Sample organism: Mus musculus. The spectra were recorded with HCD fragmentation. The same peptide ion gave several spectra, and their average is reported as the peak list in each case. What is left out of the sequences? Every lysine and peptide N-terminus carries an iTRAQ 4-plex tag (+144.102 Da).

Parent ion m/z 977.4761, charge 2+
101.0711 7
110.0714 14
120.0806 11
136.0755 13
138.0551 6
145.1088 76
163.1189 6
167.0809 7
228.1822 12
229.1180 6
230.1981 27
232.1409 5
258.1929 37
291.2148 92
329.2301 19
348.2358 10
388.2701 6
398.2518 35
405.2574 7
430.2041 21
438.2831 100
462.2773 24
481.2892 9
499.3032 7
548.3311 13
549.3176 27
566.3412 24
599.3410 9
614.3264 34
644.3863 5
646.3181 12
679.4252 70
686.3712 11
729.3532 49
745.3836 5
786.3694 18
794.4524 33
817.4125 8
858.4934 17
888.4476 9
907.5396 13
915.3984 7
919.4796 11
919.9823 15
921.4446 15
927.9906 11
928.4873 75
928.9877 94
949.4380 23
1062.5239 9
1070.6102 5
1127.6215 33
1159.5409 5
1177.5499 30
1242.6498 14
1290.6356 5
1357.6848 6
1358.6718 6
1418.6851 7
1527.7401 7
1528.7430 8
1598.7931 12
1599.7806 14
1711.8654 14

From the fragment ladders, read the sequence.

The precursor is at m/z 977.4761, its charge is 2+, and its neutral mass is 1952.938 Da.

y-ion series, C-terminus onward, starting at 19.018 (water plus a proton):
y1 291.2148: +272.1970 = K(+144.10)
y2 438.2831: +147.0683 = F
y3 566.3412: +128.0581 = Q
y4 679.4252: +113.0840 = L/I
y5 794.4524: +115.0272 = D
y6 907.5396: +113.0872 = L/I
y8 1127.6215: +220.0819 = a gap that fits G + Y (order open)
y9 1242.6498: +115.0283 = D
y10 1357.6848: +115.0350 = D
Whole peptide (MH+) minus the last y ion: 596.26 = a gap that this step does not resolve

b series, N-terminal end first, starting from the mass of a proton (1.007):
b1 258.1929: +257.1856 = L/I with the terminal +144.10
b2 329.2301: +71.0372 = A

Across the two ladders, b 329.2301 to the complement of y 1357.6848: 268.04 = a gap that this step does not resolve

Partial sequence: LA<gap 268.04>DD<gap 220.0819>LDLQFK. Read L as L or I.

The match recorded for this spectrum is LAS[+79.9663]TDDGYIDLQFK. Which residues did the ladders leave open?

- S[+79.9663]T: calculated 268.046, observed 268.04
- GY: calculated 220.085, observed 220.0819
Peptide mass: 1952.938 Da (calculated).

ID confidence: fairly high, 95%
What each peak is: y1 = 291.2148, y2 = 438.2831, y3 = 566.3412, y4 = 679.4252, y5 = 794.4524, y6 = 907.5396, y8 = 1127.6215, y9 = 1242.6498, y10 = 1357.6848, b1 = 258.1929, b2 = 329.2301, y3-18 = 548.3311, y3-17 = 549.3176, y12-98 = 1527.7401, y13-98 = 1598.7931, b3-98 = 398.2518, b4-98 = 499.3032, b5-98 = 614.3264, b6-98 = 729.3532, b7-98 = 786.3694, b8-98 = 949.4380, b9-98 = 1062.5239, b10-98 = 1177.5499, b11-98 = 1290.6356, b12-98 = 1418.6851, a1 = 230.1981, precursor-98^2 = 928.4873, ID internal = 229.1180, imm(Q) = 101.0711, imm(F) = 120.0806, imm(Y) = 136.0755, intact tag = 145.1088, precursor-98^2 13C = 928.9877, y10 13C = 1358.6718, y12-98 13C = 1528.7430, y13-98 13C = 1599.7806